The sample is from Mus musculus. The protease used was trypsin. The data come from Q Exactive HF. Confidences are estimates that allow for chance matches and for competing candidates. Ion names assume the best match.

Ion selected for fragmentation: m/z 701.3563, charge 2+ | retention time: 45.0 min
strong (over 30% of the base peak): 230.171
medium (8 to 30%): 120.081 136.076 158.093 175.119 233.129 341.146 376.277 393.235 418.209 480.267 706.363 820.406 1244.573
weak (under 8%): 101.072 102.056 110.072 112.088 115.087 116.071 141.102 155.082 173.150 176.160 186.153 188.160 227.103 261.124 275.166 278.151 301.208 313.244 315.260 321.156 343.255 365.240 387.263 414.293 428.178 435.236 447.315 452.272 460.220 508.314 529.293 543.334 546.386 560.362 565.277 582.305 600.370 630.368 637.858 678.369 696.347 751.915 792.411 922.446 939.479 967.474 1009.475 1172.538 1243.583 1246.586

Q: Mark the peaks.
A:
ion	m/z
imm. E	102.06
imm. R-17	112.09
imm. F	120.08
imm. Y	136.08
y1-17	158.09
y1	175.12
cleaved tag	230.17
y2-17	321.16
int(PEN)	341.15
a1	365.24
b1	393.24
y3-17	418.21
int(SPEN)	428.18
y3	435.24
a2	452.27
b2	480.27
y4-17	565.28
y4	582.31
a4	678.37
y5	696.35
b4	706.36
a5	792.41
b5	820.41
y7	922.45
a6	939.48
b6	967.47
y8	1009.48

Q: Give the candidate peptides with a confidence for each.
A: [TMT6plex]-YSPENFPYR, probability 0.99

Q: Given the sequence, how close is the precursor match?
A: Calculated m/z 701.3537 implies an error of +3.8 ppm.

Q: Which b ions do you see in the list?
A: b1, b2, b4, b5 and b6.

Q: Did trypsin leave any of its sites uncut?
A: Zero.

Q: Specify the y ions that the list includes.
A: y1, y3, y4, y5, y7 and y8.